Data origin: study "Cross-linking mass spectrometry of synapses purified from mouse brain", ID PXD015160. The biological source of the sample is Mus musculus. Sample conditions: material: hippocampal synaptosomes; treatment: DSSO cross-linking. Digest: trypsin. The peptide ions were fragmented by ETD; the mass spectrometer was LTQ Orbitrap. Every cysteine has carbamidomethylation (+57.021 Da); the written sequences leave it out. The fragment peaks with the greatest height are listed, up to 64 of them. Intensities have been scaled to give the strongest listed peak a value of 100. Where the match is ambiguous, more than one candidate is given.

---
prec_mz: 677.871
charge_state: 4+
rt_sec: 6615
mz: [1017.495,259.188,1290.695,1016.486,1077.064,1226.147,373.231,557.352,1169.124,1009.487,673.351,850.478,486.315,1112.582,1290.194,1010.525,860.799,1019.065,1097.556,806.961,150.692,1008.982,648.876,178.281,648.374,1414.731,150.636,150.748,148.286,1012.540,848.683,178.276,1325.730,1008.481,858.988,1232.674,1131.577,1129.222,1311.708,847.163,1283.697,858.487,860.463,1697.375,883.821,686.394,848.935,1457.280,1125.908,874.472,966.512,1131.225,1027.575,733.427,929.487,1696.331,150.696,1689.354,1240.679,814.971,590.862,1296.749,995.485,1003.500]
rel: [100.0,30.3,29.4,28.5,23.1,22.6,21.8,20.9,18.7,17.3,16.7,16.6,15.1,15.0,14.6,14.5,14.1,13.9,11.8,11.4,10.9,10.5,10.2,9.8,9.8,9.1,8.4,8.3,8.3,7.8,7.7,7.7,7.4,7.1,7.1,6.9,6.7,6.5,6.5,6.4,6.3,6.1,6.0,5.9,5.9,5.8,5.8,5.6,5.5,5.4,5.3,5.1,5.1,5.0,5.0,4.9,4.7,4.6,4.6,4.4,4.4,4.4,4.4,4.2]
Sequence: AGTTVPESIHSFIGDGLVKPEALNKK, very strong
Mods: none
Elemental formula: C121H198N32O38
Monoisotopic mass: 2707.4545 Da
Explained intensity: 51%
Bonds covered: 13 of 25
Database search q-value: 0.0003
Ion assignments:
ion	m/z
z(2)	259.188
z(3)	373.231
z(4)	486.315
z(5)	557.352
z(11) 2+	590.862
z(12) 2+	648.374
z(12) 2+ isotope	648.876
c(7)	673.351
z(6)	686.394
z(14) 2+	733.427
z(15) 2+	806.961
z(16) 2+	850.478
c(25) 3+	860.463
c(25) 3+ isotope	860.799
z(25) 3+	874.472
c(10)	1010.525
c(20) 2+	1012.540
z(19) 2+	1019.065
c(21) 2+	1077.064
c(11)	1097.556
c(22) 2+	1112.582
c(23) 2+	1169.124
c(24) 2+	1226.147
c(25) 2+	1290.194
c(25) 2+ isotope	1290.695
z(12)+H	1296.749
c(14)	1414.731